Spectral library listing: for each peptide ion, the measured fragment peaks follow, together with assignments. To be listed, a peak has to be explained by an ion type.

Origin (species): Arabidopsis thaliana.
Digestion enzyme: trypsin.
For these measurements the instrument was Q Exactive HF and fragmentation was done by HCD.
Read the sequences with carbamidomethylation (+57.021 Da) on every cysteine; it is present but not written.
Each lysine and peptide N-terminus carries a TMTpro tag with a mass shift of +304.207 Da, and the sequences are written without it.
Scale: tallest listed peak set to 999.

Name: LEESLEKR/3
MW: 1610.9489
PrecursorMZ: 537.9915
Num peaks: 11
102.056 91 immonium E
112.087 131 immonium R-NH3
158.093 147 y1-NH3
175.119 999 y1
304.214 125 y2 2+
305.214 481 cleaved tag
418.299 129 b1
468.794 63 y5 2+
547.342 131 b2
676.385 124 b3
763.416 127 b4
Confidence: 98%

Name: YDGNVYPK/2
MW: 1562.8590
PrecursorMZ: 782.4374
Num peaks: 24
136.076 88 immonium Y
271.140 18 int. GNV
287.099 24 int. DGN
305.214 167 cleaved tag
386.167 18 int. DGNV
440.283 83 a1
451.320 193 y1
468.278 145 b1
548.373 999 y2
583.305 241 b2
640.327 46 b3
693.425 20 y3-H2O
711.437 210 y3
726.375 61 a4
754.369 396 b4
773.926 18 parent-NH3 2+
810.506 29 y4
825.443 169 a5
853.438 354 b5
981.568 48 y6
988.506 83 a6
999.476 14 b6-NH3
1016.501 241 b6
1096.597 18 y7
Confidence: 99%

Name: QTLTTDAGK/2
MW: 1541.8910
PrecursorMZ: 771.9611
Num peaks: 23
305.214 609 cleaved tag
405.278 231 a1
433.273 999 b1
451.320 616 y1
506.326 91 a2
508.342 553 y2
534.321 608 b2
579.379 967 y3
619.410 151 a3
629.395 106 b3-H2O
647.405 491 b3
694.405 335 y4
748.452 344 b4
762.950 132 parent-H2O 2+
763.447 233 parent-NH3 2+
795.453 392 y5
831.492 78 b5-H2O
849.503 131 b5
896.501 527 y6
964.526 798 b6
1009.585 188 y7
1035.564 271 b7
1092.589 193 b8
Confidence: 90%